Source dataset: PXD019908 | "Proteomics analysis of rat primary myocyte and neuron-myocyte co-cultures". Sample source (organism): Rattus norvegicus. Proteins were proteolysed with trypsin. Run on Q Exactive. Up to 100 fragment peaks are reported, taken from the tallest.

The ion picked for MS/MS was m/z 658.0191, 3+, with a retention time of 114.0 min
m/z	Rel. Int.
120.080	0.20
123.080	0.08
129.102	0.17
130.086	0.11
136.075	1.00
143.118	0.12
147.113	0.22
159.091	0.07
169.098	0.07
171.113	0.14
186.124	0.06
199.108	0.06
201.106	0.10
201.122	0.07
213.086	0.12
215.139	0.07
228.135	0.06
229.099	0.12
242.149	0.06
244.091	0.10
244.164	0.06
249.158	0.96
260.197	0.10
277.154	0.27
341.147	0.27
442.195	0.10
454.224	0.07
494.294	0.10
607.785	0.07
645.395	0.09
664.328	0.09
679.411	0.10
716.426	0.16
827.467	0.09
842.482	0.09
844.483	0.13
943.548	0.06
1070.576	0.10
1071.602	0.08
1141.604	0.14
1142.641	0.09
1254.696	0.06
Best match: YITPDQLADLYK(cam)SFIK
ID confidence: highly likely
Modified residues: carbamidomethylation on K12
Theoretical neutral mass: 1971.0353 Da
Error: +0.1 ppm
Cleavages seen: 9 of 15
Measured neutral mass: 1971.035 Da
Annotation: 136.075 is imm(Y), 249.158 is a2+, 341.147 is internal-PDQ, 277.154 is b2+, 147.113 is y1+, 120.080 is imm(F), 129.102 is y1-H2O+, 1141.604 is y9+, 171.113 is internal-TP-CO, 213.086 is internal-PD, 130.086 is y1-NH3+, 244.091 is internal-DQ, 1070.576 is y8+, 260.197 is y2+, 679.411 is y5+, 494.294 is y4+, 842.482 is y6+, 215.139 is internal-IT, 454.224 is internal-PDQL, 242.149 is internal-QL, 1254.696 is y10+, 199.108 is internal-TP